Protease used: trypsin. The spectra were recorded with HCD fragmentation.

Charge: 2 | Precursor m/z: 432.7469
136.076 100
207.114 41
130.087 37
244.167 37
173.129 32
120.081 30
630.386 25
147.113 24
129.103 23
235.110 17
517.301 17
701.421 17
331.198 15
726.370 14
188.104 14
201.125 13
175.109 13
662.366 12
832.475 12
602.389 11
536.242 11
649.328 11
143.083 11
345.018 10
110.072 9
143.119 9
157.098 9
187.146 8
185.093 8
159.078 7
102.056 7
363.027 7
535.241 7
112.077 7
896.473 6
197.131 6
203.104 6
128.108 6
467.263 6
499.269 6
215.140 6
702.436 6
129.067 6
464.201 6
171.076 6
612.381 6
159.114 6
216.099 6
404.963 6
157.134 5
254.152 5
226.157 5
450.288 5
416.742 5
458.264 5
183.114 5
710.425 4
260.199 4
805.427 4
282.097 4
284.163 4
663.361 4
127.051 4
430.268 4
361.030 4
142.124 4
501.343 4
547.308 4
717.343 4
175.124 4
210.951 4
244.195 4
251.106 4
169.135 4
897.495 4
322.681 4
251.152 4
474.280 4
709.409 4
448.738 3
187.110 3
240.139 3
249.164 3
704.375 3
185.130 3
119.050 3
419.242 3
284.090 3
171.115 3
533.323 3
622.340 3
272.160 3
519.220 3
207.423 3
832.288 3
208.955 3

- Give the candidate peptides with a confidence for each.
  YALSVSPK
Assignment confidence: 99%

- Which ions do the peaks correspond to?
  129.10	y1-18
130.09	y1-17
136.08	imm(Y)
147.11	y1
207.11	a2
226.16	y2-18
235.11	b2
244.17	y2
254.15	int. ALS-18
272.16	int. ALS
284.16	int. VSP
331.20	y3
430.27	y4
517.30	y5
612.38	y6-18
630.39	y6
701.42	y7